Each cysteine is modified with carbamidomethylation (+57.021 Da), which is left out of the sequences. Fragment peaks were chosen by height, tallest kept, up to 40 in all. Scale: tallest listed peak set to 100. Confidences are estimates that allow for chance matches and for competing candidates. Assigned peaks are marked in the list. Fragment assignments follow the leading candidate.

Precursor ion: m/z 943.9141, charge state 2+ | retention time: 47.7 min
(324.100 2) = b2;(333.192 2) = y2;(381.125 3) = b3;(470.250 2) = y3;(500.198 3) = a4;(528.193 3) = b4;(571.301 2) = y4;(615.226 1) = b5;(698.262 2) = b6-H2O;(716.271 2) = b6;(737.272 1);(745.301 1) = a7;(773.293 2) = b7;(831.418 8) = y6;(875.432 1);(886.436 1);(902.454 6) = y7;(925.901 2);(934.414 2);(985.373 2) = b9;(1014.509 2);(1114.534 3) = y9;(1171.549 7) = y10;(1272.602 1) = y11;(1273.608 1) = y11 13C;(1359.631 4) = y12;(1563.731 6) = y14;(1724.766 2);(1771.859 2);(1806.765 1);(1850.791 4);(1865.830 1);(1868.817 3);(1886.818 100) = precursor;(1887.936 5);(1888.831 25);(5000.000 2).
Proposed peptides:
1. YCGFSTGPDAPYTHWK: 0.99
Calculated monoisotopic mass: 1885.8094 Da | Mass error: +2.3 ppm | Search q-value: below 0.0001 | Neutral mass: 1885.814 Da

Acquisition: The biological source of the sample is Adineta vaga. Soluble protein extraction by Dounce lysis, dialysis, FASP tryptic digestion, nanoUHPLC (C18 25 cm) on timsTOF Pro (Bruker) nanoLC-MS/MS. Recorded for this sample: material: whole animal soluble protein extract. The proteins were cleaved with trypsin. These spectra were measured on timsTOF Pro.